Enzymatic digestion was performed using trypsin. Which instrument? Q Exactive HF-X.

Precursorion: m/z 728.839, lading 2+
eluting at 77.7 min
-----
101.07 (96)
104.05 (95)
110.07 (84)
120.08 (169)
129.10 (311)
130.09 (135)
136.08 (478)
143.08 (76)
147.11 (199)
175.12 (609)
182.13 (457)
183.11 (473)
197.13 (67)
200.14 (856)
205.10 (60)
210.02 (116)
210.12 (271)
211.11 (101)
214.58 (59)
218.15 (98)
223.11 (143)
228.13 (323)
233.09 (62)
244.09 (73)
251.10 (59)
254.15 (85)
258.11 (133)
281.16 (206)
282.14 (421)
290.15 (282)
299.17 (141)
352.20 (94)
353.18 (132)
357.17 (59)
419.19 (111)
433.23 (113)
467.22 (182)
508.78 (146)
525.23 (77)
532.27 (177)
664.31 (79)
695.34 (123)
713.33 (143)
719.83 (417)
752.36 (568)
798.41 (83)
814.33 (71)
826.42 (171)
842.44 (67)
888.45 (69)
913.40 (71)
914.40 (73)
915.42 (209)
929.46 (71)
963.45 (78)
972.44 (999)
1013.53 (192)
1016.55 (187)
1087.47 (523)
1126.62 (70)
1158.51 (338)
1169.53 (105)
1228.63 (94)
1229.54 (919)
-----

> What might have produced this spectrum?
* QVAADGYGYLEDR (0.99)

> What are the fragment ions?
y1 +R at 175.12, y2 +D at 290.15, y3 +E at 419.19, y4 +L at 532.27, y5 +Y at 695.34, y6 +G at 752.36, y7 +Y at 915.42, y8 +G at 972.44, y9 +D at 1087.47, y10 +A at 1158.51, y11 +A at 1229.54, b2 +QV at 228.13, b3 +A at 299.17, b2-H2O at 210.12, b2-NH3 at 211.11, b3-H2O at 281.16, b3-NH3 at 282.14, b4-H2O at 352.20, b4-NH3 at 353.18, b5-H2O at 467.22, b6-NH3 at 525.23, a1 at 101.07, a2 at 200.14, p-H2O²⁺ at 719.83, internal AA at 143.08, internal ADG at 244.09, internal AAD at 258.11, immonium Y at 136.08

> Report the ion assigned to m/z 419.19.
The signal at m/z 419.19 corresponds to y3, namely the last 3 residues (EDR), charge 1+.

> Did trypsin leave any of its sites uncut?
Zero.

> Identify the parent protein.
Glutamine synthetase (DPMN_150788, A0A9D4J6N6, Dreissena polymorpha), residues 330 to 342.

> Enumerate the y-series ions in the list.
y1, y2, y3, y4, y5, y6, y7, y8, y9, y10 and y11.